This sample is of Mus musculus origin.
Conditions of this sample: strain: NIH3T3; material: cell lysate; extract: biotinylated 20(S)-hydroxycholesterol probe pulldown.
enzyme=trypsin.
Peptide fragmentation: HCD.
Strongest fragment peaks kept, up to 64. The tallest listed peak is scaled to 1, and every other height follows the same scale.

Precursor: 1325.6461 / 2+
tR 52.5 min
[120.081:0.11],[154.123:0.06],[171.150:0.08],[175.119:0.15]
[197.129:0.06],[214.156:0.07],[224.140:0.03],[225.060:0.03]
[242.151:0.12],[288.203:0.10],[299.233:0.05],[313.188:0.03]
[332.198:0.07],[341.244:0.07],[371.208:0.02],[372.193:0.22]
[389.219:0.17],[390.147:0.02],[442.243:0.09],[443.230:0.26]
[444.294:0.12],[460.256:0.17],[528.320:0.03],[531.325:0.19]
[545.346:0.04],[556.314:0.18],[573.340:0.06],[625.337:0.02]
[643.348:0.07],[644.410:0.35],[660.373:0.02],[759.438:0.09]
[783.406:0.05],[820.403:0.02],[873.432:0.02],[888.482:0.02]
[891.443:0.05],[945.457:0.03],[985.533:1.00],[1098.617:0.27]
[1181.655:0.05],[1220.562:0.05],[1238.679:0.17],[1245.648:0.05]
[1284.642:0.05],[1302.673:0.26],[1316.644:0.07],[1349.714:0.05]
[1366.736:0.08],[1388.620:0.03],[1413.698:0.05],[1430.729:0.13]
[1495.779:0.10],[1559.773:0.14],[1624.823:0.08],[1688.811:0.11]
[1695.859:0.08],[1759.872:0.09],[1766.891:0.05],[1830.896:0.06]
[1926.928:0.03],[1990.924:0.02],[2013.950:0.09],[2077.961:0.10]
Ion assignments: y1+ = 175.119, y2+ = 288.203, y4+ = 444.294, y5+ = 531.325, y6+ = 644.410, y7+ = 759.438, y8+ = 888.482, y9+ = 985.533, y10+ = 1098.617, y11+ = 1245.648, y12+ = 1302.673, y13+ = 1430.729, y14+ = 1559.773, y15+ = 1688.811, y17+ = 1830.896, y18+ = 1990.924, y19+ = 2077.961, b2+ = 242.151, b3+ = 389.219, b4+ = 460.256, b5+ = 573.340, b6+ = 660.373, b7+ = 820.403, b8+ = 891.443, b11+ = 1220.562, y11-CH4SO+ = 1181.655, y12-CH4SO+ = 1238.679, y13-CH4SO+ = 1366.736, y13-NH3+ = 1413.698, y14-CH4SO+ = 1495.779, y15-CH4SO+ = 1624.823, y16-CH4SO+ = 1695.859, y17-CH4SO+ = 1766.891, y18-CH4SO+ = 1926.928, y19-CH4SO+ = 2013.950, b2-H2O+ = 224.140, b3-H2O+ = 371.208, b3-NH3+ = 372.193, b4-H2O+ = 442.243, b4-NH3+ = 443.230, b5-NH3+ = 556.314, b6-NH3+ = 643.348, b8-H2O+ = 873.432, b9-NH3+ = 945.457, b13-NH3+ = 1388.620, a2+ = 214.156, a5+ = 545.346, prec-H2O++ = 1316.644, internal-LFA = 332.198, internal-SC[Carbamidomethyl]AA = 390.147, imm. F = 120.081
Suggested sequence: QLFALSC[Carbamidomethyl]AAEEQGM[Oxidation]LPEDLSGVIR, secure, 99%
Chemical formula: C113H184N30O39S2 | Monoisotopic mass: 2649.2778 Da | Share of listed intensity explained: 90% | Cleavages seen: 21 of 23 | Source protein: Guanine nucleotide-binding protein G(i) subunit alpha-2 (Gnai2, P08752) | Protein positions: 106-129 | Measured neutral mass: 2649.278 Da | Stretches of unproven order: Q1-L2, G21-V22